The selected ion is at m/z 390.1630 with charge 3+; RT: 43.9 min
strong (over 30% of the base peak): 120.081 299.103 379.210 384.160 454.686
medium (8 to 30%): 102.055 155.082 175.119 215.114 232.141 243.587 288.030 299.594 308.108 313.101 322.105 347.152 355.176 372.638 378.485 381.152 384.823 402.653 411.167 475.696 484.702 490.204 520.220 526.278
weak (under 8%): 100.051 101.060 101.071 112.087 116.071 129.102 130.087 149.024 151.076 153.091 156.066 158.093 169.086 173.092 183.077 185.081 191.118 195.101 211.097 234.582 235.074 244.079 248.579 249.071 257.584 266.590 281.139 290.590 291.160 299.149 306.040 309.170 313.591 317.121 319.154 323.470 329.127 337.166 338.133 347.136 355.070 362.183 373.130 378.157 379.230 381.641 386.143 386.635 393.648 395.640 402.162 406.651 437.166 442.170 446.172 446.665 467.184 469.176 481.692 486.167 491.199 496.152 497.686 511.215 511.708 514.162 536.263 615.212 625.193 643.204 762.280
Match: EAFQEFFGR, carrying a calcium ion in place of two protons (+37.947 Da) at an undetermined site (90%)
Neutral mass: 1167.467 Da
Peak labels: [(175.12, "y1"), (232.14, "y2"), (379.21, "y3"), (526.28, "y4"), (347.14, "y5++"), (411.17, "y6++"), (484.70, "y7++"), (323.47, "y7+++"), (520.22, "y8++"), (347.15, "y8+++"), (643.20, "b5"), (158.09, "y1-NH3"), (215.11, "y2-NH3"), (362.18, "y3-NH3"), (338.13, "y5-H2O++"), (402.16, "y6-H2O++"), (402.65, "y6-NH3++"), (475.70, "y7-H2O++"), (511.22, "y8-H2O++"), (511.71, "y8-NH3++"), (183.08, "b2-H2O"), (625.19, "b5-H2O"), (102.06, "a1"), (173.09, "a2"), (615.21, "a5"), (384.16, "precursor-H2O+++"), (514.16, "int. AFQE(ca)"), (101.07, "immonium Q"), (112.09, "immonium R-NH3"), (120.08, "immonium F")]

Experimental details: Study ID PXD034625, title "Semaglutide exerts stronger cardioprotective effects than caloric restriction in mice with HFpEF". Sample: Mus musculus. Conditions of this sample: material: blood plasma. Digestion protease: trypsin. These are HCD spectra.